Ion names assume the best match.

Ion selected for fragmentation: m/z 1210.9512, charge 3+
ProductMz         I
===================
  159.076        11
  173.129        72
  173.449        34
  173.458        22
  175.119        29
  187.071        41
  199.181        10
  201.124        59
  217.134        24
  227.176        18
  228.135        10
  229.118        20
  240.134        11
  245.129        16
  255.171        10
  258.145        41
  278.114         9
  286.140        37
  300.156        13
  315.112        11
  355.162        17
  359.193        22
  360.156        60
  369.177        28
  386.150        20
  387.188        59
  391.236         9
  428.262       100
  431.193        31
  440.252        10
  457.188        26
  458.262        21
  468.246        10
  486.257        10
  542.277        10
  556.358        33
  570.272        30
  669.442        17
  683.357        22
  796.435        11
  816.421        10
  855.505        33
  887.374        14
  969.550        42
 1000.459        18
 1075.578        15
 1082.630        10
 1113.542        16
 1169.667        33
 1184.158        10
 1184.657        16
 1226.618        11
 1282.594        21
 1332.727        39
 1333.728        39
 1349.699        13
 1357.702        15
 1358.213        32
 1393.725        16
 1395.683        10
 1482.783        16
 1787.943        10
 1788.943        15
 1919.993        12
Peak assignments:
y1	175.119
y4	428.262
y5	556.358
y6	669.442
y8	855.505
y9	969.550
y10	1082.630
y11	1169.667
y12	1332.727
y16	1788.943
y25²⁺	1358.213
y26²⁺	1393.725
b2	201.124
b3	258.145
b4	387.188
b5	486.257
y7-NH3²⁺	391.236
y25-NH3²⁺	1349.699
b3-H2O	240.134
b4-H2O	369.177
b5-H2O	468.246
a2	173.129
a4	359.193
a5	458.262
int. GE-CO	159.076
int. GE	187.071
int. LL-CO	199.181
int. PF-CO	217.134
int. LL	227.176
int. NI	228.135
int. EV	229.118
int. PF	245.129
int. GEV	286.140
int. IGE	300.156
int. PC(cam)G	315.112
int. PFD	360.156
int. APC(cam)G	386.150
int. PFDA	431.193
int. PC(cam)GAA	457.188
int. PC(cam)GAAL	570.272
y12 13C	1333.728
Candidate peptides:
#1 SIGEVPFDAPC(cam)GAALLLMNN(deam)NIYSINGEIKPGVR: very weak
#2 SIGEVPFDAPC(cam)GAALLLMN(deam)NNIYSINGEIKPGVR: very weak
#3 SIGEVPFDAPC(cam)GAALLLMNNN(deam)IYSINGEIKPGVR: very weak
The fragments leave the site open.
Protein: Cyclically-permuted mutarotase family protein (HMPREF0397_0509, D5RBC4)

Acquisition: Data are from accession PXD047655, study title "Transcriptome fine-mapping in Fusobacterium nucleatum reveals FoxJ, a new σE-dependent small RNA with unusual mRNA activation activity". Material from Fusobacterium nucleatum subsp. nucleatum ATCC 23726 was analysed. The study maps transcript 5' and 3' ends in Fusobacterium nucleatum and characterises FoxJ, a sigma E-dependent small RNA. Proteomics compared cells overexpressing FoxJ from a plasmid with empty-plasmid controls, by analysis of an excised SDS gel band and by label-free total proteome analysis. Cleaved with trypsin. Peptides were fragmented with HCD and the spectra were recorded on Orbitrap Fusion.